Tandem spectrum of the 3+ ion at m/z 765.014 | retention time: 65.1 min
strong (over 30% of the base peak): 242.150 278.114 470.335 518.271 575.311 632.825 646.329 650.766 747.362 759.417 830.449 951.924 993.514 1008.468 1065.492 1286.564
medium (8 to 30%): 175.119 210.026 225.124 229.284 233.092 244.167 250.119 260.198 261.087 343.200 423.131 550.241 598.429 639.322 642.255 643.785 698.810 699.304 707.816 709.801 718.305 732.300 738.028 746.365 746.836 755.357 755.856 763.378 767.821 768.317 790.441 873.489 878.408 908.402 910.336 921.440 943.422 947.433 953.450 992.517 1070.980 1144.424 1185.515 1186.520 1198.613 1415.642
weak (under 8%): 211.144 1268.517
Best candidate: YNISREDC[Trioxidation]DRYALQSQQR (90%)
Modified residues: trioxidation on C8; Monoisotopic mass: 2292.0189 Da; Intensity explained: 61%; Cleavages seen: 14 of 17; Source protein: 3-ketoacyl-CoA thiolase, mitochondrial (Acaa2, Q8BWT1); Taxon: Mus musculus; Observed mass: 2292.020 Da
Assignments: {"175.119": "y1", "518.271": "y4", "646.329": "y5", "759.417": "y6", "830.449": "y7", "993.514": "y8", "575.311": "y9(2+)", "632.825": "y10(2+)", "1415.642": "y11", "908.402": "y14(2+)", "951.924": "y15(2+)", "1008.468": "y16(2+)", "1065.492": "y17(2+)", "278.114": "b2", "763.378": "b6", "878.408": "b7", "1144.424": "b9", "650.766": "b10(2+)", "732.300": "b11(2+)", "767.821": "b12(2+)", "261.087": "b2-NH3", "642.255": "b10-NH3(2+)", "250.119": "a2", "242.150": "internal-LQ", "423.131": "internal-C[Trioxidation]DR"}

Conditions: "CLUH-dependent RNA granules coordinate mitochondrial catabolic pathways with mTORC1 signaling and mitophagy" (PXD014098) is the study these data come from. The sample is from Mus musculus. Experimental condition: material: primary hepatocytes; genotype: liver-specific Cluh knockout. Protease: trypsin. These are HCD spectra acquired on Q Exactive.